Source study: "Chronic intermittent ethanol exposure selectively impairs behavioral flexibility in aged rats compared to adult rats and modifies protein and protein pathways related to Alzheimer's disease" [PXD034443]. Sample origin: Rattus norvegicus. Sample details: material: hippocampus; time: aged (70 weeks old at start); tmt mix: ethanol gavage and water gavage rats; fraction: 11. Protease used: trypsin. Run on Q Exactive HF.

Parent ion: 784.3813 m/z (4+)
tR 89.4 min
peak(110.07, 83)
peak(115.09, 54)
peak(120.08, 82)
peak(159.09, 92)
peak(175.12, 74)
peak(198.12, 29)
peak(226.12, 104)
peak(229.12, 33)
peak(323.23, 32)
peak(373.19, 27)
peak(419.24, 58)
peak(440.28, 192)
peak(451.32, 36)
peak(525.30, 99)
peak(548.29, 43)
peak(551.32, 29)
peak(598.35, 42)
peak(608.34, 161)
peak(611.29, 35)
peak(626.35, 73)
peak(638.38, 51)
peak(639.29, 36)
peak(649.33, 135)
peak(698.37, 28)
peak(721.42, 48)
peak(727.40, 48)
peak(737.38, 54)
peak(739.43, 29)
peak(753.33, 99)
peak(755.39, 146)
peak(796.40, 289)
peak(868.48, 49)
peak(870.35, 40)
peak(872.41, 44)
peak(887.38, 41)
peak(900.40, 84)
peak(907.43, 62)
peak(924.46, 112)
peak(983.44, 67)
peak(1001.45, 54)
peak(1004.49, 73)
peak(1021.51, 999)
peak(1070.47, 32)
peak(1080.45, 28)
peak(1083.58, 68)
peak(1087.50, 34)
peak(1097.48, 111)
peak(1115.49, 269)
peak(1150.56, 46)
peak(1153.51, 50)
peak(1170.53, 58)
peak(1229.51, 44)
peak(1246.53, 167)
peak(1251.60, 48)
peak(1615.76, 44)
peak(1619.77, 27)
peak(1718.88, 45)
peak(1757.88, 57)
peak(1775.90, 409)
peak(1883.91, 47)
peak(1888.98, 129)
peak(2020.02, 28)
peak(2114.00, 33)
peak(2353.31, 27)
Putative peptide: [TMTpro]-LDWSHNFTNMLGYTEPQFTELMR (confidence 0.90)
Mods: a TMTpro tag on the N-terminus
Formula: C135[13C]7H209N33[15N]2O41S2
Calculated mass: 3133.4962 Da
Backbone bonds with an ion: 9 of 22
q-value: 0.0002
Neutral mass: 3133.496 Da
Order not shown by the fragments: L1-Y13, L21-M22
Peak assignments:
peak(110.07, 83) <imm(H)>
peak(115.09, 54) <unknown>
peak(120.08, 82) <imm(F)>
peak(159.09, 92) <imm(W)>
peak(175.12, 74) <y1>
peak(198.12, 29) <internal PQ-CO>
peak(226.12, 104) <internal PQ>
peak(229.12, 33) <unknown>
peak(323.23, 32) <unknown>
peak(373.19, 27) <internal PQF>
peak(419.24, 58) <y3>
peak(440.28, 192) <unknown>
peak(451.32, 36) <unknown>
peak(525.30, 99) <unknown>
peak(548.29, 43) <y4>
peak(551.32, 29) <unknown>
peak(598.35, 42) <unknown>
peak(608.34, 161) <unknown>
peak(611.29, 35) <unknown>
peak(626.35, 73) <unknown>
peak(638.38, 51) <unknown>
peak(639.29, 36) <unknown>
peak(649.33, 135) <y5>
peak(698.37, 28) <unknown>
peak(721.42, 48) <unknown>
peak(727.40, 48) <unknown>
peak(737.38, 54) <unknown>
peak(739.43, 29) <unknown>
peak(753.33, 99) <unknown>
peak(755.39, 146) <unknown>
peak(796.40, 289) <y6>
peak(868.48, 49) <unknown>
peak(870.35, 40) <unknown>
peak(872.41, 44) <unknown>
peak(887.38, 41) <unknown>
peak(900.40, 84) <unknown>
peak(907.43, 62) <y7-NH3>
peak(924.46, 112) <y7>
peak(983.44, 67) <unknown>
peak(1001.45, 54) <unknown>
peak(1004.49, 73) <y8-NH3>
peak(1021.51, 999) <y8>
peak(1070.47, 32) <unknown>
peak(1080.45, 28) <unknown>
peak(1083.58, 68) <unknown>
peak(1087.50, 34) <unknown>
peak(1097.48, 111) <unknown>
peak(1115.49, 269) <unknown>
peak(1150.56, 46) <y9>
peak(1153.51, 50) <unknown>
peak(1170.53, 58) <unknown>
peak(1229.51, 44) <unknown>
peak(1246.53, 167) <unknown>
peak(1251.60, 48) <y10>
peak(1615.76, 44) <unknown>
peak(1619.77, 27) <unknown>
peak(1718.88, 45) <unknown>
peak(1757.88, 57) <unknown>
peak(1775.90, 409) <unknown>
peak(1883.91, 47) <b13>
peak(1888.98, 129) <unknown>
peak(2020.02, 28) <unknown>
peak(2114.00, 33) <b15>
peak(2353.31, 27) <unknown>